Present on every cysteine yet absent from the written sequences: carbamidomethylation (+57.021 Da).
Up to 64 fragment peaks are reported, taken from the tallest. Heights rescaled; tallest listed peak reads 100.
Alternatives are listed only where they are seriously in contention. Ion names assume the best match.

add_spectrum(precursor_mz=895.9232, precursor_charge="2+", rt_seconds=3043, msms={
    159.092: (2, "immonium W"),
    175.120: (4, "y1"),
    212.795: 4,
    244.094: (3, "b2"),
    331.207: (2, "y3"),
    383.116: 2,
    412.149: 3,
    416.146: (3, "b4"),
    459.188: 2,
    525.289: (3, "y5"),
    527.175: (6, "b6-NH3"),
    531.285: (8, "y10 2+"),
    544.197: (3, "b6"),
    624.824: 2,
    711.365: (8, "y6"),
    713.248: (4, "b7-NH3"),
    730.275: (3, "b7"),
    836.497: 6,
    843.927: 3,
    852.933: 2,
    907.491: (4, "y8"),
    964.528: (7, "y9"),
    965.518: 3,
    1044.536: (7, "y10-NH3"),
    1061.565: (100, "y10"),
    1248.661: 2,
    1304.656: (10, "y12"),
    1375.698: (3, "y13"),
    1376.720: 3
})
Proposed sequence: NEGDAGWPGPVWGHGVR
Match probability: 99%
Runners-up: -
Mods: none
Precursor error: +1.9 ppm
Matched intensity: 84%
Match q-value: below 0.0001
Source protein: HIT domain-containing protein (BruAb1_0035, Q57FX9)
Position in protein: 99-115
Neutral mass: 1789.832 Da

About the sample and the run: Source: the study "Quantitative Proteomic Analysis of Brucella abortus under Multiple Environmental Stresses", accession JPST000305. Sampled organism(s): Brucella abortus. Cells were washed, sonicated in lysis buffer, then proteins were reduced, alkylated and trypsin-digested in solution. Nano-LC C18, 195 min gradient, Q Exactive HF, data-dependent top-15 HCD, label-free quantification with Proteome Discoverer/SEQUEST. Experimental condition: strain: 104-M; material: cells. Digestion enzyme: trypsin.